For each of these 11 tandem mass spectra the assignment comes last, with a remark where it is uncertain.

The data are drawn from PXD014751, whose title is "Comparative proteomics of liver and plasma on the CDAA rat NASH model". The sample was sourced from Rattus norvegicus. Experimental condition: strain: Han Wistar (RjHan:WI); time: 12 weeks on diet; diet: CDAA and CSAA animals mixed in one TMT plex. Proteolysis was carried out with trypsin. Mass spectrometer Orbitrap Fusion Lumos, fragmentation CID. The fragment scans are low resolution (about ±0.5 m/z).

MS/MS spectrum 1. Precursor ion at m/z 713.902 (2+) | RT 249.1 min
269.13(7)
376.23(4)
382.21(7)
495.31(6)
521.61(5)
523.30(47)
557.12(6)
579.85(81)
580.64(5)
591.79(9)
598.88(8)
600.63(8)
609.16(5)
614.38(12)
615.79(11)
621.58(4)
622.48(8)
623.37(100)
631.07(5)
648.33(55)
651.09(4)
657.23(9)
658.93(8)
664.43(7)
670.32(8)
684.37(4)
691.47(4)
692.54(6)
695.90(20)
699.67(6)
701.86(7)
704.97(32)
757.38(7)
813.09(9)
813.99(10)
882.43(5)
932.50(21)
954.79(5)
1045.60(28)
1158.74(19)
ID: [TMT6plex]-ILDPTYILSY 70%
Measured neutral mass: 1425.789 Da
Identified fragments: [(269.13, "y_2"), (382.21, "y_3"), (495.31, "y_4"), (704.97, "precursor-H2O 2+"), (932.50, "b_6"), (1045.60, "b_7"), (1158.74, "b_8")]

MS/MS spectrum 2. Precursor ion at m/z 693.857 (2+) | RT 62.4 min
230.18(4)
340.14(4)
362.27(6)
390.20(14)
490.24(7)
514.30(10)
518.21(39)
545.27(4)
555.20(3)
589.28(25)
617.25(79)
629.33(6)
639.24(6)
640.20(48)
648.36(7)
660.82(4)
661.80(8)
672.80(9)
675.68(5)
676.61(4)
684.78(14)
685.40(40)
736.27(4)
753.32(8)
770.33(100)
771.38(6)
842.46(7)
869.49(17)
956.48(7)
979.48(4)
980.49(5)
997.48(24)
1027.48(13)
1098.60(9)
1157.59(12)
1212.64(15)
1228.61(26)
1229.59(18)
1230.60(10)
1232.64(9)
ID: [TMT6plex]-C[Carbamidomethyl]QVPQNAANR 99%
Calculated mass: 1385.7037 Da | Bond coverage: 8 of 9 | From protein: Alanine--tRNA ligase, cytoplasmic (Aars1, P50475) | Measured neutral mass: 1385.699 Da
Identified fragments: [(362.27, "a_1"), (390.20, "b_1"), (490.24, "a_2"), (518.21, "b_2"), (545.27, "y_5"), (589.28, "a_3"), (617.25, "b_3"), (684.78, "precursor-H2O 2+"), (753.32, "y_7-NH3"), (770.33, "y_7"), (771.38, "y_7 M+1"), (842.46, "b_5"), (869.49, "y_8"), (956.48, "b_6"), (979.48, "y_9-H2O"), (980.49, "y_9-NH3"), (997.48, "y_9"), (1027.48, "b_7"), (1098.60, "b_8"), (1212.64, "b_9")]

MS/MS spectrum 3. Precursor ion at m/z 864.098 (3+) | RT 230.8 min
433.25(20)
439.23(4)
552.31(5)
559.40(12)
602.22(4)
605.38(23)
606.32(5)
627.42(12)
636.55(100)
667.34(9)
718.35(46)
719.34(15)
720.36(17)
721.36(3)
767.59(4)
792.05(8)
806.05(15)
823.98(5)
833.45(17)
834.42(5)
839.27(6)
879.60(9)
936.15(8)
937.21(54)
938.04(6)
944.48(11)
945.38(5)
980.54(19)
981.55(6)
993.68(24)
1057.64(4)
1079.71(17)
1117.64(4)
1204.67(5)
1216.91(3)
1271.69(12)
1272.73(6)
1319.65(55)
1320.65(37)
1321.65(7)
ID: [TMT6plex]-EFPDPEIFDPGHFLDGN[Deamidated]GK[TMT6plex] 98%
Calculated mass: 2589.2793 Da | Bond coverage: 11 of 18 | Measured neutral mass: 2589.272 Da
Identified fragments: [(433.25, "y_2"), (559.40, "y_8 2+"), (605.38, "y_4"), (606.32, "y_4 M+1"), (627.42, "y_10-H2O 2+"), (636.55, "y_10 2+"), (718.35, "b_4"), (719.34, "b_4 M+1"), (720.36, "y_5"), (721.36, "y_5 M+1"), (767.59, "y_12 2+"), (806.05, "b_12 2+"), (823.98, "y_13 2+"), (833.45, "y_6"), (834.42, "y_6 M+1"), (879.60, "b_13 2+ or y_14-H2O 2+"), (936.15, "b_14 2+"), (937.21, "y_15 2+"), (944.48, "b_6"), (945.38, "b_6 M+1"), (980.54, "y_7"), (981.55, "y_7 M+1"), (993.68, "b_15 2+"), (1057.64, "b_7"), (1079.71, "b_17 2+"), (1117.64, "y_8"), (1204.67, "b_8"), (1271.69, "y_10"), (1272.73, "y_10 M+1"), (1319.65, "b_9"), (1320.65, "b_9 M+1")]

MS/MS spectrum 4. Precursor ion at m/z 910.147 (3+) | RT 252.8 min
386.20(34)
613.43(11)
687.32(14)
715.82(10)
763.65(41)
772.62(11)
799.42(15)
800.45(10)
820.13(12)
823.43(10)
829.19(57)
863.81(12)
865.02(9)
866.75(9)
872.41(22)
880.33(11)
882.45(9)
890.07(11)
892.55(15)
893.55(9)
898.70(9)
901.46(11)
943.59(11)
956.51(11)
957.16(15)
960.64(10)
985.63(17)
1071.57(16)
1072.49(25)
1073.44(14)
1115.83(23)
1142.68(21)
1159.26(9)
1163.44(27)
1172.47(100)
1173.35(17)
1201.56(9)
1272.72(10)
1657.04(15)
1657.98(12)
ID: [TMT6plex]-VSITELAQASNSLISWGQDLPAQA 90%
Calculated mass: 2727.4282 Da | Bond coverage: 10 of 23 | From protein: DDRGK domain-containing protein 1 (Ddrgk1, D3ZAS9) | Measured neutral mass: 2727.419 Da
Identified fragments: [(386.20, "y_4"), (715.82, "b_12 2+"), (763.65, "b_13-H2O 2+"), (772.62, "b_13 2+"), (799.42, "y_8"), (800.45, "y_8 M+1"), (820.13, "b_14-H2O 2+"), (829.19, "b_14 2+"), (872.41, "b_6 or b_15 2+"), (943.59, "b_7"), (956.51, "b_16-H2O 2+"), (985.63, "y_9"), (1071.57, "b_8"), (1072.49, "y_10"), (1073.44, "y_10 M+1"), (1115.83, "b_19 2+"), (1142.68, "b_9"), (1172.47, "b_20 2+"), (1657.04, "b_14")]

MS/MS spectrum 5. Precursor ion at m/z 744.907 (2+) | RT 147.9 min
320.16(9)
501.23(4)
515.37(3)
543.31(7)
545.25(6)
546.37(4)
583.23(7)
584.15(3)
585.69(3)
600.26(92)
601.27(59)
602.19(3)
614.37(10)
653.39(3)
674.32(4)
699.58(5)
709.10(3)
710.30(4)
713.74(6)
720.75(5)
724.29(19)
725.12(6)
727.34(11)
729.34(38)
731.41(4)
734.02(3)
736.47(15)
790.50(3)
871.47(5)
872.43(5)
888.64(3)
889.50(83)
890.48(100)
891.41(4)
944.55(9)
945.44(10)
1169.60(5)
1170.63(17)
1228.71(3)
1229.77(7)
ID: [TMT6plex]-SIASTTVPLENQ 65%
Measured neutral mass: 1487.799 Da
Identified fragments: [(501.23, "b_3"), (583.23, "y_5-NH3"), (584.15, "y_5-NH3 M+1"), (600.26, "y_5"), (790.50, "b_6"), (871.47, "b_7-H2O"), (889.50, "b_7"), (1228.71, "b_10")]

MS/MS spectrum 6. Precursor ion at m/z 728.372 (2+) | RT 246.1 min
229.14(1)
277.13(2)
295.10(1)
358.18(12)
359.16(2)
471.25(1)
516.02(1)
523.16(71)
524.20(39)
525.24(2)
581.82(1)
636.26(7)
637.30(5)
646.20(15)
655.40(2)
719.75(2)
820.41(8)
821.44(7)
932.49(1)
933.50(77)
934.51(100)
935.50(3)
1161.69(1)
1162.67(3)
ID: [TMT6plex]-AFDSGIIPMEF 80%
Measured neutral mass: 1454.729 Da
Identified fragments: [(277.13, "y_2-H2O"), (295.10, "y_2"), (523.16, "y_4"), (636.26, "y_5"), (820.41, "b_6"), (933.50, "b_7"), (1161.69, "b_9")]

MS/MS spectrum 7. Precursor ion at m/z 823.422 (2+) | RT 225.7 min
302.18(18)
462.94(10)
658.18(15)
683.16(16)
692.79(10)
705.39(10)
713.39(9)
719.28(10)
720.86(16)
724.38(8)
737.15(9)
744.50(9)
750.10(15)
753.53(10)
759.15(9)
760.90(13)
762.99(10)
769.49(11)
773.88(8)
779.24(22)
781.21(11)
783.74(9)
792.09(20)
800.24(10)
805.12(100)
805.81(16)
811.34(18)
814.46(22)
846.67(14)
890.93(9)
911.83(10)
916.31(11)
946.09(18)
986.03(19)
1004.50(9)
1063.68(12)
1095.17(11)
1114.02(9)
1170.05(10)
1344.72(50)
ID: [TMT6plex]-ELVFQTGPENPW 40%
Measured neutral mass: 1644.829 Da
Identified fragments: [(302.18, "y_2"), (800.24, "y_7"), (814.46, "precursor-H2O 2+"), (846.67, "b_5"), (1004.50, "b_7"), (1344.72, "b_10")]

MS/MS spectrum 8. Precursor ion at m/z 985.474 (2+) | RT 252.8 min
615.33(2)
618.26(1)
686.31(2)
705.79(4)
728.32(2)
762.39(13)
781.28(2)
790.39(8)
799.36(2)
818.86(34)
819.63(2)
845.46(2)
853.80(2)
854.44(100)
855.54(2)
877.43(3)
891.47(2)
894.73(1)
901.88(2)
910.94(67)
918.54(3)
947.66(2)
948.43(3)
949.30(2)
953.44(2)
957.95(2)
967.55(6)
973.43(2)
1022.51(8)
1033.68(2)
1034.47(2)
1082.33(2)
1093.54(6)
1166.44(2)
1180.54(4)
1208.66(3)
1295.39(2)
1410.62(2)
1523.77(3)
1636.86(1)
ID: [TMT6plex]-ADC[Carbamidomethyl]TITMADSDLLALM 90%
Calculated mass: 1968.9409 Da | Bond coverage: 7 of 15 | Measured neutral mass: 1968.933 Da
Identified fragments: [(762.39, "y_7"), (790.39, "b_5"), (877.43, "y_8"), (891.47, "b_6"), (948.43, "y_9"), (1022.51, "b_7"), (1093.54, "b_8"), (1208.66, "b_9"), (1410.62, "b_11"), (1523.77, "b_12")]

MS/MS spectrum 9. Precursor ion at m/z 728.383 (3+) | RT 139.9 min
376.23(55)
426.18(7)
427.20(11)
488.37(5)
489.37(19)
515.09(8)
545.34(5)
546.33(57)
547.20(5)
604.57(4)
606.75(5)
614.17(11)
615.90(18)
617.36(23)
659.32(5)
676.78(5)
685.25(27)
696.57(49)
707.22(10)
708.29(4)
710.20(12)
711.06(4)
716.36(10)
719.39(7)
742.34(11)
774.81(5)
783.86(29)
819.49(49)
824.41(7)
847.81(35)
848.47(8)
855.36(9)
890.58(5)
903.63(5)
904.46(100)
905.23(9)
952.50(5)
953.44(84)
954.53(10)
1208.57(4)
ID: [TMT6plex]-AYC[Carbamidomethyl]VTEPSAGSDVAGIK[TMT6plex] 99%
Calculated mass: 2182.1346 Da | Bond coverage: 9 of 16 | From protein: Medium-chain specific acyl-CoA dehydrogenase, mitochondrial (Acadm, P08503) | Measured neutral mass: 2182.127 Da
Identified fragments: [(376.23, "y_1"), (488.37, "y_8 2+"), (489.37, "y_2"), (546.33, "y_3"), (547.20, "y_3 M+1"), (615.90, "y_11 2+"), (617.36, "y_4"), (676.78, "b_11 2+"), (716.36, "y_5"), (774.81, "b_13-H2O 2+"), (783.86, "b_13 2+"), (819.49, "b_14 2+"), (824.41, "b_5"), (847.81, "b_15 2+"), (904.46, "b_16 2+"), (953.44, "b_6"), (954.53, "b_6 M+1"), (1208.57, "b_9")]

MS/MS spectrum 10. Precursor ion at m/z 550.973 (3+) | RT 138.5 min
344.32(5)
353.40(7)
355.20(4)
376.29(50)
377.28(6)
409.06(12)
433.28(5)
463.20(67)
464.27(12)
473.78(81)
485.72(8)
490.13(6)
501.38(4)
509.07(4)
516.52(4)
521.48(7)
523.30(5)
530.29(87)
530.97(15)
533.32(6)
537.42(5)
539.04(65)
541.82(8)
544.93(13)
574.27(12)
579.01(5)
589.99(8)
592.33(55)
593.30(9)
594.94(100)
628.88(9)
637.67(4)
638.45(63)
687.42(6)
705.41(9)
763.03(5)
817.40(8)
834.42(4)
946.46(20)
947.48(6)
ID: [TMT6plex]-TFNPQELESK[TMT6plex] 99%
Calculated mass: 1649.9030 Da | Bond coverage: 4 of 9 | From protein: Kynurenine--oxoglutarate transaminase 3 (Kyat3, Q58FK9) | Measured neutral mass: 1649.897 Da
Identified fragments: [(376.29, "y_1"), (377.28, "y_1 M+1"), (463.20, "y_2"), (464.27, "y_2 M+1"), (473.78, "b_6 2+"), (530.29, "y_7 2+ or b_7 2+"), (544.93, "precursor-H2O 3+"), (574.27, "b_3-H2O or y_3-H2O"), (592.33, "y_3 or b_3"), (594.94, "b_8 2+"), (638.45, "b_9 2+"), (687.42, "y_4-H2O"), (705.41, "y_4"), (817.40, "b_5"), (834.42, "y_5"), (946.46, "b_6"), (947.48, "b_6 M+1")]

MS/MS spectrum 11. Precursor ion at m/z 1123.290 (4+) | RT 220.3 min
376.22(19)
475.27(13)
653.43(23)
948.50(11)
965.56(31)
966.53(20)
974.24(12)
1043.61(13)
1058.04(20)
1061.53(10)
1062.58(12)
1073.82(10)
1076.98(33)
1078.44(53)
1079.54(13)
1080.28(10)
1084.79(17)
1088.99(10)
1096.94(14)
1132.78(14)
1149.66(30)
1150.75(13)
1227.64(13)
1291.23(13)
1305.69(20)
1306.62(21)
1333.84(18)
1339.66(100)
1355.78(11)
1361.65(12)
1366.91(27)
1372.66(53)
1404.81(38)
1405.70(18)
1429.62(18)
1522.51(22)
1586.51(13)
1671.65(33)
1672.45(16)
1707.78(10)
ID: no confident match
Measured neutral mass: 4489.131 Da